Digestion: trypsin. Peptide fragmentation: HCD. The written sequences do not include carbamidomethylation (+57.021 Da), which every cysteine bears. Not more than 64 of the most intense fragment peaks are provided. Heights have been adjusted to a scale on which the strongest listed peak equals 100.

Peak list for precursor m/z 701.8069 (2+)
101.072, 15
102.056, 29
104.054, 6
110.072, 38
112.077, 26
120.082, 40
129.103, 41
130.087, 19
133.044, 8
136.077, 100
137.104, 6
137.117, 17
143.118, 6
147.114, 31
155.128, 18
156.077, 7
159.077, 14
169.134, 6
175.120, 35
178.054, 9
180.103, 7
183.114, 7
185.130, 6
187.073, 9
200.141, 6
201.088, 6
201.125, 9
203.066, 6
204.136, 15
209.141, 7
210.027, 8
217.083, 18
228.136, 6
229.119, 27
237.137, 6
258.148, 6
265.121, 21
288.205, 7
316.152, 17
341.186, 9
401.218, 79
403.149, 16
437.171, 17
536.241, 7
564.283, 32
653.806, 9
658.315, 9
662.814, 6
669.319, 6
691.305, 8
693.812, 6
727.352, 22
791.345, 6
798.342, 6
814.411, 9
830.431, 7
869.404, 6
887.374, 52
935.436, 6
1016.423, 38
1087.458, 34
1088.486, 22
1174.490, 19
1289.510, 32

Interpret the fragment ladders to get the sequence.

The uncharged mass of the precursor at m/z 701.8069 (2+) is 1401.599 Da.

Reading the y ions from the C-terminus, with water plus a proton (19.018) as the start:
y1 175.120: +156.102 = R
y3 401.218: +226.098 = perhaps E + P (order unknown)
y4 564.283: +163.065 = Y
y5 727.352: +163.069 = Y
y6 887.374: +160.022 = C(+57.02)
y7 1016.423: +129.049 = E
y8 1087.458: +71.035 = A
y9 1174.490: +87.032 = S
y10 1289.510: +115.020 = perhaps D
Last y ion to MH+: 113.10 = L/I

b ladder (N-terminus first), start = proton (1.007):
b2 229.119: +228.112 = perhaps D + L/I, or E + V, or M + P (order unknown)
b3 316.152: +87.033 = S

So far the sequence reads L[115.020]SAECYY[226.098]R, with masses in place of the unread parts. Each L may be isoleucine.

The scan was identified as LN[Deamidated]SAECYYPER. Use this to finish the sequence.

The gap of 115.020 is N[Deamidated], calculated 115.027.
The gap of 226.098 is PE, calculated 226.095.
The peptide's calculated mass is 1401.587 Da.

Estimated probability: 99%
What each peak is: 102.056 [imm(E)], 133.044 [imm(C(cam))], 136.077 [imm(Y)], 159.077 [internal SA], 175.120 [y1+], 201.088 [internal AE], 201.125 [a2+], 203.066 [internal N[Deamidated]S], 229.119 [b2+], 316.152 [b3+], 401.218 [y3+], 403.149 [internal N[Deamidated]SAE], 564.283 [y4+], 727.352 [y5+], 887.374 [y6+], 1016.423 [y7+], 1087.458 [y8+], 1174.490 [y9+], 1289.510 [y10+]